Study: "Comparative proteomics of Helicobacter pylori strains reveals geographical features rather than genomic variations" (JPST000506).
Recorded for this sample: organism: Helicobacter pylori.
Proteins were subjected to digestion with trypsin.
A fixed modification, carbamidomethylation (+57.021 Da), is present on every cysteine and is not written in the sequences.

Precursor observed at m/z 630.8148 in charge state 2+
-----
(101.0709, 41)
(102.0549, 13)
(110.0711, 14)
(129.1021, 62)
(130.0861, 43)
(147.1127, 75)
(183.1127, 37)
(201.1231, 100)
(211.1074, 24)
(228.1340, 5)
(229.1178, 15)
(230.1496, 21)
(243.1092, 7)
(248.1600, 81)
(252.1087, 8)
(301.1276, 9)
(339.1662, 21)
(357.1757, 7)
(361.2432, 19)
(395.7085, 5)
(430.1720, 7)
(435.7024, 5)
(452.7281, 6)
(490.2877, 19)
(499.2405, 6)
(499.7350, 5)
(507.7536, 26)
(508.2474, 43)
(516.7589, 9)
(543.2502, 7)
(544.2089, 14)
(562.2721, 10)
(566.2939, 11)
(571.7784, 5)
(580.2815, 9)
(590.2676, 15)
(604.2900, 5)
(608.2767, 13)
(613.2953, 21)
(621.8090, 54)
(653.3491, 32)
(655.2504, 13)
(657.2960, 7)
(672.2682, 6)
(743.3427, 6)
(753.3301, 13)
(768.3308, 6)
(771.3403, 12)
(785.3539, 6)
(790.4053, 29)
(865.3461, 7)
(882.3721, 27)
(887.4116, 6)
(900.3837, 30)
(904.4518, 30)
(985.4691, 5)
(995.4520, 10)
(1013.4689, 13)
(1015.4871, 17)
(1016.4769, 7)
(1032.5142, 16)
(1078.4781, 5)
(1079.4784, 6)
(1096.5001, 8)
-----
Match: EVQNHYEITK - firm
Calculated mass: 1259.6146 Da
Mass error: +0.3 ppm
Intensity explained: 85%
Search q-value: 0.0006
From protein: Bifunctional DNA-directed RNA polymerase subunit beta-beta' (rpoBC, O25806)
Protein positions: 1034-1043
Protein's organism: Helicobacter pylori
Neutral mass: 1259.615 Da
Peak identities:
-----
(101.0709, 41) (immonium Q)
(102.0549, 13) (a1)
(110.0711, 14) (immonium H)
(129.1021, 62) (y1-H2O)
(130.0861, 43) (y1-NH3)
(147.1127, 75) (y1)
(183.1127, 37) (n/a)
(201.1231, 100) (a2)
(211.1074, 24) (b2-H2O)
(228.1340, 5) (internal VQ)
(229.1178, 15) (b2)
(230.1496, 21) (y2-H2O)
(243.1092, 7) (internal QN)
(248.1600, 81) (y2)
(252.1087, 8) (internal NH)
(301.1276, 9) (internal HY)
(339.1662, 21) (b3-H2O)
(357.1757, 7) (b3)
(361.2432, 19) (y3)
(395.7085, 5) (y6²⁺)
(430.1720, 7) (internal HYE)
(435.7024, 5) (n/a)
(452.7281, 6) (y7²⁺)
(490.2877, 19) (y4)
(499.2405, 6) (n/a)
(499.7350, 5) (n/a)
(507.7536, 26) (y8-H2O²⁺)
(508.2474, 43) (y8-NH3²⁺)
(516.7589, 9) (y8²⁺)
(543.2502, 7) (n/a)
(544.2089, 14) (n/a)
(562.2721, 10) (n/a)
(566.2939, 11) (y9²⁺)
(571.7784, 5) (n/a)
(580.2815, 9) (a5)
(590.2676, 15) (b5-H2O)
(604.2900, 5) (n/a)
(608.2767, 13) (b5)
(613.2953, 21) (n/a)
(621.8090, 54) (p-H2O²⁺)
(653.3491, 32) (y5)
(655.2504, 13) (n/a)
(657.2960, 7) (n/a)
(672.2682, 6) (n/a)
(743.3427, 6) (a6)
(753.3301, 13) (b6-H2O)
(768.3308, 6) (n/a)
(771.3403, 12) (b6)
(785.3539, 6) (n/a)
(790.4053, 29) (y6)
(865.3461, 7) (n/a)
(882.3721, 27) (b7-H2O)
(887.4116, 6) (n/a)
(900.3837, 30) (b7)
(904.4518, 30) (y7)
(985.4691, 5) (a8)
(995.4520, 10) (b8-H2O)
(1013.4689, 13) (b8)
(1015.4871, 17) (y8-NH3)
(1016.4769, 7) (n/a)
(1032.5142, 16) (y8)
(1078.4781, 5) (n/a)
(1079.4784, 6) (n/a)
(1096.5001, 8) (b9-H2O)
-----